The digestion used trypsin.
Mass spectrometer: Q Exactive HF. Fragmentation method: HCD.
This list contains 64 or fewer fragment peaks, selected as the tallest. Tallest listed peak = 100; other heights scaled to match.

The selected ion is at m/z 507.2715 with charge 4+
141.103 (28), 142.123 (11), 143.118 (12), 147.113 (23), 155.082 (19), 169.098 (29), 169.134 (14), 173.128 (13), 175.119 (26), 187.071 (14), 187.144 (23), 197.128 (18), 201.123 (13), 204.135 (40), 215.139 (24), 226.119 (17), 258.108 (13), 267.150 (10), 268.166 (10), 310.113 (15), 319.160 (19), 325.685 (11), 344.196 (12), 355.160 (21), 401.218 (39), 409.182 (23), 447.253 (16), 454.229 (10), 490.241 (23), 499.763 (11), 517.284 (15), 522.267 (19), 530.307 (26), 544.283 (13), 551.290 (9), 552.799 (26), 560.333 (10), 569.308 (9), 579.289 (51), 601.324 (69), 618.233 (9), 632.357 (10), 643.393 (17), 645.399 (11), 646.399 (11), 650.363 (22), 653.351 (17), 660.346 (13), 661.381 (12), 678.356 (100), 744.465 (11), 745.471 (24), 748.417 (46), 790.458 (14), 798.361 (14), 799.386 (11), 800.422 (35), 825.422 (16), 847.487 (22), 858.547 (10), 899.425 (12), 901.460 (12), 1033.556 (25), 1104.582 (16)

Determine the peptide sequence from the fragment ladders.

The precursor, m/z 507.2715 with charge state 4+, has neutral mass 2025.057 Da.

Reading from the C-terminal end, the y series starts at water plus a proton (19.018):
y1 147.113: +128.095 = K
y2 204.135: +57.022 = G
y3 319.160: +115.025 = D
y4 447.253: +128.093 = K
y5 560.333: +113.080 = L/I
y6 661.381: +101.048 = T
y7 748.417: +87.036 = S
y8 847.487: +99.070 = V
y? 1033.556: +186.069 = a gap, perhaps W, or A + D, or E + G
y? 1104.582: +71.026 = A
End of the y ladder to MH+: 921.48 = a gap, left open

b series, reading in from the N-terminus, initial value a proton (1.007):
b? 310.113: +309.106 = a gap, left open
b? 409.182: +99.069 = V
b? 522.267: +113.085 = L/I
b? 579.289: +57.022 = G
b? 678.356: +99.067 = V
b? 825.422: +147.066 = F

From b 825.422, y 1104.582 and the neutral mass: 97.07 = P

Partial sequence: [gap 309.106]VLGVFPA[gap 186.069]VSTLKDGK. Leu and Ile weigh the same, so both are written L.

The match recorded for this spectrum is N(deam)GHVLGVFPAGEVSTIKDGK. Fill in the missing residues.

309.106 = N(deam)GH (calculated 309.107)
186.069 = GE (calculated 186.064)
The peptide's calculated mass is 2025.053 Da.

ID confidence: confident, 98%
Peak assignments: 141.10 (internal PA-CO), 147.11 (y1), 169.10 (internal PA), 187.07 (internal GE), 187.14 (internal TI-CO), 197.13 (internal TI-H2O), 204.14 (y2), 215.14 (internal TI), 226.12 (internal PAG), 258.11 (internal AGE), 310.11 (b3), 319.16 (y3), 344.20 (internal VFP), 355.16 (internal PAGE), 401.22 (y12(3+)), 409.18 (b4), 447.25 (y4), 454.23 (internal PAGEV), 517.28 (y10(2+)), 522.27 (b5), 544.28 (y11-NH3(2+)), 551.29 (a6), 552.80 (y11(2+)), 560.33 (y5), 579.29 (b6), 601.32 (y12(2+)), 650.36 (a7), 660.35 (b7-H2O), 661.38 (y6), 678.36 (b7), 748.42 (y7), 825.42 (b8), 847.49 (y8), 1033.56 (y10), 1104.58 (y11)